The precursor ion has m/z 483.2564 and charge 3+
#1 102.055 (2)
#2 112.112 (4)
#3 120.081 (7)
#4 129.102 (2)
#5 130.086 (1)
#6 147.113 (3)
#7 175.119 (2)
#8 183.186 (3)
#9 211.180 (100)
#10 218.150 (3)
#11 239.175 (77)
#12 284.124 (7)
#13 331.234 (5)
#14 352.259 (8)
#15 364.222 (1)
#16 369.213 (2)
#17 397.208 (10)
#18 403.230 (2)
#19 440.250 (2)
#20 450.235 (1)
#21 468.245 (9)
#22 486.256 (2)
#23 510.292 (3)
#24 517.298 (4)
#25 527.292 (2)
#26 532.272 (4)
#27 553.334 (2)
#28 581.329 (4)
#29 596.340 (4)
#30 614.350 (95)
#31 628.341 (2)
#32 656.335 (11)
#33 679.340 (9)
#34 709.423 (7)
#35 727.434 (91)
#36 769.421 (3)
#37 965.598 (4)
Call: RAQ[Deamidated]LGEIFELDR, probability 0.85; or none of these, probability 0.15
Theoretical neutral mass: 1446.7467 Da
Precursor mass error: +0.5 ppm
Measured neutral mass: 1446.747 Da
Order taken from the database: R1-G5, L10-D11
Ions assigned: imm. E at 102.055; imm. F at 120.081; y1 at 175.119; y3 at 403.230; b8-NH3++ at 450.235; b5 at 527.292; y4 at 532.272; a6 at 628.341; b6 at 656.335; y5 at 679.340; b7 at 769.421

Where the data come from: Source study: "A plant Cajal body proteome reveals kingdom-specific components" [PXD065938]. Material from Nicotiana benthamiana was analysed. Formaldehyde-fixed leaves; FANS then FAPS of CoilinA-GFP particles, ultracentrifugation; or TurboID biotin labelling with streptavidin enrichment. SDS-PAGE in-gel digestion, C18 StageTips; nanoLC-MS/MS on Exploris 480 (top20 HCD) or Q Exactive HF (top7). Sample conditions: material: leaf nuclear fractions and isolated Cajal bodies; extract: fluorescence-activated sorted nuclei and particles, crosslink reversed; method: label-free, Orbitrap Exploris 480, top20 HCD; pooled peak list. The protease here was trypsin. Fragments with a clear isotope pattern were recalculated as singly charged ions.